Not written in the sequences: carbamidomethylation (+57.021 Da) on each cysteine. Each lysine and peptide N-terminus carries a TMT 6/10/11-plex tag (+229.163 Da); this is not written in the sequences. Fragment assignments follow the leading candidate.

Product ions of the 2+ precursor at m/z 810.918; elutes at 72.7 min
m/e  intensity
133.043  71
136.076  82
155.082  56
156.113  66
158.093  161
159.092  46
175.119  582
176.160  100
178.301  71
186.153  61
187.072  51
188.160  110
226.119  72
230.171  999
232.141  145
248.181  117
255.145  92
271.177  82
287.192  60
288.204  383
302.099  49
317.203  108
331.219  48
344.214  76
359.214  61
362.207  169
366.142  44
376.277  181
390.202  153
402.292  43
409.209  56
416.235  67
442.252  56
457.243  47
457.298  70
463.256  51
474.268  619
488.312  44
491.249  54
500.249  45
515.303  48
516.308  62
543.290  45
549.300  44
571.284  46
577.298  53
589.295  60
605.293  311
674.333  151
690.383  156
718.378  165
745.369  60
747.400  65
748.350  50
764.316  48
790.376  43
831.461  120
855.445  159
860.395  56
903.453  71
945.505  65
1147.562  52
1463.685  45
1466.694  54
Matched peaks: 175.119 = y1 +R, 288.204 = y2 +L, 474.268 = y4 +GE, 589.295 = y5 +N[+0.9840], 790.376 = y7 +NS, 903.453 = y8 +L, 390.202 = b1 +C, 491.249 = b2 +T, 605.293 = b3 +N, 718.378 = b4 +I, 831.461 = b5 +L, 945.505 = b6 +N, 1147.562 = b8 +SN[+0.9840], 158.093 = y1-NH3, 271.177 = y2-NH3, 457.243 = y4-NH3, 571.284 = y5-H2O, 362.207 = a1, 463.256 = a2, 577.298 = a3, 690.383 = a4, 187.072 = internal GE, 302.099 = internal N[+0.9840]GE, 133.043 = immonium C(cam), 230.171 = whole tag
Match: CTNILNSN[+0.9840]GELR - 99%
Mods: deamidation on N8; Theoretical neutral mass: 1619.8140 Da; Cleavages seen: 10 of 11; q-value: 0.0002; From protein: Calcium-transporting ATPase (Atp2b3, Q0VF55); Species: Mus musculus; Order taken from the database: G9-E10

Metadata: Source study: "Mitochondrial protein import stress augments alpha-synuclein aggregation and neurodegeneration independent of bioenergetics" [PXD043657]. The sample was taken from Mus musculus. Recorded for this sample: material: spinal cord, Triton X-100 insoluble fraction; extract: 0.5% Triton X-100 insoluble fraction. The peptides result from digestion with trypsin. Analysis was carried out on Orbitrap Fusion Lumos.